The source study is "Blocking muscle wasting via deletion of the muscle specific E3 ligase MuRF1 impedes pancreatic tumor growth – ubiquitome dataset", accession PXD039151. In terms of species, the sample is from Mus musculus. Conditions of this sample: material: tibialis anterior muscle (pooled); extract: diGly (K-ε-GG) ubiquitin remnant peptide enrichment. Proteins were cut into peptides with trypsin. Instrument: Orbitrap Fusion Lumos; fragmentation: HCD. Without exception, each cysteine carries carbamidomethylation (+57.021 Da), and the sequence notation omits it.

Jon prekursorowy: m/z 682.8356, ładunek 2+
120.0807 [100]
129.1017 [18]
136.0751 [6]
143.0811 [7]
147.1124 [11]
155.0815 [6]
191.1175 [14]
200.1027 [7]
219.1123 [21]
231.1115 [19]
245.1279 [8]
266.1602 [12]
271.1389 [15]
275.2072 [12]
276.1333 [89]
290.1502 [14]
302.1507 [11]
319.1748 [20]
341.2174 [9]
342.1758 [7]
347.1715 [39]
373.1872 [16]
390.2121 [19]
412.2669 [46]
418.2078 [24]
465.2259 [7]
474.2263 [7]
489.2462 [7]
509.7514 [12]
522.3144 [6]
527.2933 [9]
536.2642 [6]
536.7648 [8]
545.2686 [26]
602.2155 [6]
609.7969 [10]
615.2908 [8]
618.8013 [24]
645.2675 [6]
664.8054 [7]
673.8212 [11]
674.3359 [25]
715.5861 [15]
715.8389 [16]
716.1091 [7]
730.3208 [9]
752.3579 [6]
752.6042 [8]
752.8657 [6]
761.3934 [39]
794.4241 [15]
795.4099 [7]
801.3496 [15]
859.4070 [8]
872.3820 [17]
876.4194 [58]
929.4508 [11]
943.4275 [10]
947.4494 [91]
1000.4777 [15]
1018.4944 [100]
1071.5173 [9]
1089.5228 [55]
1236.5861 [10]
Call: GAFAAADSFDHKK
Confidence: 99%
Other candidates: none
Modified residues: none
Molecular formula: C61H89N17O19
Calculated mass: 1363.6521 Da
Precursor mass error: +3.4 ppm
Backbone bonds with an ion: 10 of 12
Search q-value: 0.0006
Source protein: Parvalbumin alpha (Pvalb, P32848)
Observed mass: 1363.657 Da
Termini: one end was not made by the enzyme
Matched peaks:
- imm F, 120.0807
- y1-H2O, 129.1017
- int. AA, 143.0811
- y1, 147.1124
- int. AF-CO, 191.1175
- int. AF, 219.1123
- int. HK, 266.1602
- y2, 275.2072
- b3, 276.1333
- int. AFA, 290.1502
- a4, 319.1748
- b4, 347.1715
- a5, 390.2121
- y3, 412.2669
- b5, 418.2078
- y8-H2O++, 465.2259
- y8++, 474.2263
- b6, 489.2462
- y9++, 509.7514
- y4, 527.2933
- y10-H2O++, 536.2642
- y10++, 545.2686
- y11-H2O++, 609.7969
- y11++, 618.8013
- p-H2O++, 673.8212
- y6, 761.3934
- y7, 876.4194
- y8-H2O, 929.4508
- y8, 947.4494
- y9-H2O, 1000.4777
- y9, 1018.4944
- y10-H2O, 1071.5173
- y10, 1089.5228
- y11, 1236.5861